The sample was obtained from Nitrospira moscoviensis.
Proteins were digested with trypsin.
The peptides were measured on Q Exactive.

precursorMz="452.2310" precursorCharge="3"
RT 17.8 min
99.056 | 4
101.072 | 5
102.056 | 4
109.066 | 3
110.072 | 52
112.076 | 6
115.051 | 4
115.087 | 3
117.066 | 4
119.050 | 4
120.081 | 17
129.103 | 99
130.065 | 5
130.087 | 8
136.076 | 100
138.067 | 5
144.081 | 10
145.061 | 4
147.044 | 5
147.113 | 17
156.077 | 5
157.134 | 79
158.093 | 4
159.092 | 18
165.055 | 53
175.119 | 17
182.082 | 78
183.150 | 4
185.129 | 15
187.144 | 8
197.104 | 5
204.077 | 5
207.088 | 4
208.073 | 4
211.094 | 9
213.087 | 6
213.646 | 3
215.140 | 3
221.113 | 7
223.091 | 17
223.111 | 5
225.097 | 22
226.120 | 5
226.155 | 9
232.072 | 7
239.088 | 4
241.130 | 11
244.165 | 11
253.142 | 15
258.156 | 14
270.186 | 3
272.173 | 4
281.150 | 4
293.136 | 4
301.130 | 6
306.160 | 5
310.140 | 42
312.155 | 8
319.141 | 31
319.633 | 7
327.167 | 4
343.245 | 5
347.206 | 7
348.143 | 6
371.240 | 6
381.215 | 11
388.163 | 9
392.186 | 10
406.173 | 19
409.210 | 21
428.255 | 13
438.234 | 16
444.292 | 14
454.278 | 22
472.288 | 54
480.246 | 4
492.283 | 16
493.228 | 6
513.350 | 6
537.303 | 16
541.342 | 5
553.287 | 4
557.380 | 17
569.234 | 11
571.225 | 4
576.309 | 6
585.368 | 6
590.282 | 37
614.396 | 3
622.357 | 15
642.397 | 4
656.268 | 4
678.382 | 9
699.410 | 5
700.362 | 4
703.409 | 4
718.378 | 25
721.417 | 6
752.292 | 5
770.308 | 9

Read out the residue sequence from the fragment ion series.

The precursor sits at m/z 452.2310 with charge 3+, so the neutral mass is 1353.671 Da.

Start at 19.018 (water plus a proton) and follow the y series from the C-terminus:
y1 182.082: +163.064 = Y
y2 319.141: +137.059 = H
y3 406.173: +87.032 = S
y4 569.234: +163.061 = Y
y5 656.268: +87.034 = S
y? 770.308: +114.040 = tentatively N, or G + G
Last y ion to MH+: 584.37 = residues left unassigned

For the b series, read from the N-terminus and start from a proton (1.007):
b2 258.156: +257.149 = tentatively E + K, or R + T, order unknown
b3 371.240: +113.084 = L/I
b4 472.288: +101.048 = T
b5 585.368: +113.080 = L/I
b6 642.397: +57.029 = G
b7 699.410: +57.013 = G

That gives [gap 257.149]LTLGGSYSHY; these steps do not settle the rest. Leu and Ile weigh the same, so both are written L.

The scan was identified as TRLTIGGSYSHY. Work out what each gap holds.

Gap 257.149 -> TR (257.149)
The peptide's calculated mass is 1353.668 Da.

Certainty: 0.99
Peak labels: 110.072 is immonium H | 136.076 is immonium Y | 182.082 is y1 | 241.130 is b2-NH3 | 258.156 is b2 | 301.130 is y2-H2O | 319.141 is y2 | 319.633 is y5-H2O++ | 343.245 is a3 | 348.143 is y6-H2O++ | 371.240 is b3 | 388.163 is y3-H2O | 406.173 is y3 | 444.292 is a4 | 454.278 is b4-H2O | 472.288 is b4 | 557.380 is a5 | 569.234 is y4 | 585.368 is b5 | 614.396 is a6 | 642.397 is b6 | 656.268 is y5 | 699.410 is b7 | 752.292 is y7-H2O | 770.308 is y7